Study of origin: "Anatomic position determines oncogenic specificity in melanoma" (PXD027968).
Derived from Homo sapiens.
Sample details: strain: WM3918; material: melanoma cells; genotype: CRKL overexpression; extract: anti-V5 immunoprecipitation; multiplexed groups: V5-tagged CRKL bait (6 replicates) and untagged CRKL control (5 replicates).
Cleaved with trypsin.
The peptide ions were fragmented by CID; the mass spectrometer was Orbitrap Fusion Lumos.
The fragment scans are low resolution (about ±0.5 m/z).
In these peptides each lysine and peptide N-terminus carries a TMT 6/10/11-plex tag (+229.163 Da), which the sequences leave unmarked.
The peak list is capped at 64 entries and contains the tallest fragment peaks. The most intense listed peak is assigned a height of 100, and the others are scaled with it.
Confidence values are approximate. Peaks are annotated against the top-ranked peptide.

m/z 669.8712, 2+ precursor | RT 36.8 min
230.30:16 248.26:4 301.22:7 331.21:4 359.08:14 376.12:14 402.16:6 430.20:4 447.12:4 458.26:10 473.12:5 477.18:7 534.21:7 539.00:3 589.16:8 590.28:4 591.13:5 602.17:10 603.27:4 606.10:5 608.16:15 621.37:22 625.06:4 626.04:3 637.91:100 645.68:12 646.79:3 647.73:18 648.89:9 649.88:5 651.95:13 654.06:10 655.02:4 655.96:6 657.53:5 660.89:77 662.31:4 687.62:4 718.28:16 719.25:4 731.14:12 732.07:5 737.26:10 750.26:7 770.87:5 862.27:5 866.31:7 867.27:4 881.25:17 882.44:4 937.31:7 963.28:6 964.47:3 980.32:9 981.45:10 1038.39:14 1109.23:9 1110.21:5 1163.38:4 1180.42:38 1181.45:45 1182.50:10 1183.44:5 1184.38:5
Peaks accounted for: 376.12 = y1; 447.12 = y2; 534.21 = y3; 621.37 = y4; 750.26 = y5; 881.25 = y6; 980.32 = y7; 359.08 = b1; 458.26 = b2; 589.16 = b3; 718.28 = b4; 963.28 = b7; 331.21 = a1; 660.89 = prec-H2O²⁺; 590.28 = b3 M+1; 719.25 = b4 M+1; 882.44 = y6 M+1; 964.47 = b7 M+1
Best hit: EVMESSAK (confident)
PTMs: only the fixed ones
Chemical formula: C51[13C]8H101N11[15N]2O19S
Error: +0.9 ppm
Share of listed intensity explained: 32%
Cleavages seen: 7 of 7
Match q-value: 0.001
Protein: FERM domain-containing protein 5 (FRMD5, Q7Z6J6)
Position in protein: 326-333
Taxon: Homo sapiens
Precursor neutral mass: 1337.728 Da